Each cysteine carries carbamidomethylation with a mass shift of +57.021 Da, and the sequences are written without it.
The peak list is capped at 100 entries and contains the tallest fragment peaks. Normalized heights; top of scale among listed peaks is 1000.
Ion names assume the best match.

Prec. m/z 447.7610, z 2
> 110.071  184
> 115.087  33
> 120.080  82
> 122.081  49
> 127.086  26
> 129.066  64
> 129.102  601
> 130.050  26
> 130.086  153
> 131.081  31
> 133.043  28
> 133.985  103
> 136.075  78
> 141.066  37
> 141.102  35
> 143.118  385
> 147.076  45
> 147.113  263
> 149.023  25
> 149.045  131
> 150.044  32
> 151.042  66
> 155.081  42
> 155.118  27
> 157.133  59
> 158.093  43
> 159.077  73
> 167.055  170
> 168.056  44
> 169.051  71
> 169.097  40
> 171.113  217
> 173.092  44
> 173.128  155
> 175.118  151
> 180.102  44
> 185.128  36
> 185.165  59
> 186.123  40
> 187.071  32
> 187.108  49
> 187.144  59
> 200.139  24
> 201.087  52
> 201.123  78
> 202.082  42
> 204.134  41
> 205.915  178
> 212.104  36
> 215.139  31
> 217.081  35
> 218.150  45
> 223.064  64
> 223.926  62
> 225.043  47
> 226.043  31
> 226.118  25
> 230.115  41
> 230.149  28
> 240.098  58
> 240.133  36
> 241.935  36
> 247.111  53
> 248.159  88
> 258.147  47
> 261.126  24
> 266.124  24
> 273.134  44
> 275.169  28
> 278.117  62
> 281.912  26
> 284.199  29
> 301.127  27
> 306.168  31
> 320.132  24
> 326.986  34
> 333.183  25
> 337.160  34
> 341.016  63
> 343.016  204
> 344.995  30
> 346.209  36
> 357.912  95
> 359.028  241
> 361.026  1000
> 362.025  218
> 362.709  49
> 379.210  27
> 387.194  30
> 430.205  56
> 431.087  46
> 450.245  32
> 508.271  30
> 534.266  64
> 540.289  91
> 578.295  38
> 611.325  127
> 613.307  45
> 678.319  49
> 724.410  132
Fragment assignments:
mz,ion
147.113,y1 +K
275.169,y2 +Q
346.209,y3 +A
540.289,y5 +GH
611.325,y6 +A
306.168,y6^2
724.410,y7 +L
362.709,y7^2
171.113,b2 +AV
284.199,b3 +L
129.102,y1-18
130.086,y1-17
258.147,y2-17
143.118,a2
266.124,int(AGH)
337.160,int(HAQ)
379.210,int(LAGH)
110.071,immonium H
Assignment: AVLAGHAQK
Estimated probability: 99%
Lower-ranked matches: nothing close
Modifications: none; Molecular formula: C39H67N13O11; Calculated mass: 893.5083 Da; Precursor error: -1.0 ppm; Intensity explained: 30%; Neutral mass: 893.507 Da; Stretches of unproven order: A1-V2, G5-H6

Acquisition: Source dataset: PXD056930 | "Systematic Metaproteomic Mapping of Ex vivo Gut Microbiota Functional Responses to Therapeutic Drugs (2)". Sample details: organism: human gut metagenome; material: feces (ex vivo cultured gut microbiota). Proteolysis was carried out with trypsin. Mass spectrometer Orbitrap Exploris 480, fragmentation HCD.